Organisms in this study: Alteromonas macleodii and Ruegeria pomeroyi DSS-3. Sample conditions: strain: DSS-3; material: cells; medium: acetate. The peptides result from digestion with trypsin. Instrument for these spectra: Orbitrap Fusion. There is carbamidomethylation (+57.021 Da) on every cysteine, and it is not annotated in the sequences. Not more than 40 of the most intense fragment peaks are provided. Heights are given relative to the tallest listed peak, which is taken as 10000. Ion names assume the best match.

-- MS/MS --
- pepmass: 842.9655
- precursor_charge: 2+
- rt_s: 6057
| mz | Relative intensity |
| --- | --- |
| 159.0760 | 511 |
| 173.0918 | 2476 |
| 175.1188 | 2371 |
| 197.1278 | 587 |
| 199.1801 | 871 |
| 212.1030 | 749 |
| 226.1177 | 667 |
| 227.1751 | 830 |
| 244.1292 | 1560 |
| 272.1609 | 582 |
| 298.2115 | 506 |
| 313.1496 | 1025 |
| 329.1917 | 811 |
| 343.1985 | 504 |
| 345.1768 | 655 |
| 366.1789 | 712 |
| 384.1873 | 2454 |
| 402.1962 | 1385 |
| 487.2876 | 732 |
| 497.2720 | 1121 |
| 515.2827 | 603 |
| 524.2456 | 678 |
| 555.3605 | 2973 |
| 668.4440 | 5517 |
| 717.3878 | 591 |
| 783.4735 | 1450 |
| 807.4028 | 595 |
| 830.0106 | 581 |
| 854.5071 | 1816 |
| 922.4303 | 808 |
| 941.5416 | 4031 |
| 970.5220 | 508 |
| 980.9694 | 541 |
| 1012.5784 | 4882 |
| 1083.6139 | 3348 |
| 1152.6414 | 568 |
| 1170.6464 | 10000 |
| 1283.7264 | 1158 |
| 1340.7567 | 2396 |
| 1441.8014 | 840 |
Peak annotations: TG internal 159.0760 | b2+ 173.0918 | y1+ 175.1188 | b3-H2O+ 226.1177 | b3+ 244.1292 | TGI internal 272.1609 | ATGI internal 343.1985 | b4+ 345.1768 | b5-H2O+ 384.1873 | b5+ 402.1962 | a6+ 487.2876 | b6-H2O+ 497.2720 | b6+ 515.2827 | y5+ 555.3605 | y6+ 668.4440 | y7+ 783.4735 | y8+ 854.5071 | y9+ 941.5416 | y10+ 1012.5784 | y11+ 1083.6139 | y12-H2O+ 1152.6414 | y12+ 1170.6464 | y13+ 1283.7264 | y14+ 1340.7567 | y15+ 1441.8014
Proposed sequence: TAATGISAASADLPALVR
Confidence: high, 99%
Formula: C72H125N21O25 | Intensity explained: 84% | Bonds covered: 13 of 17 | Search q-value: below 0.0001 | From protein: Paraquat-inducible protein, putative (SPO1249, Q5LU11) | Neutral mass: 1683.916 Da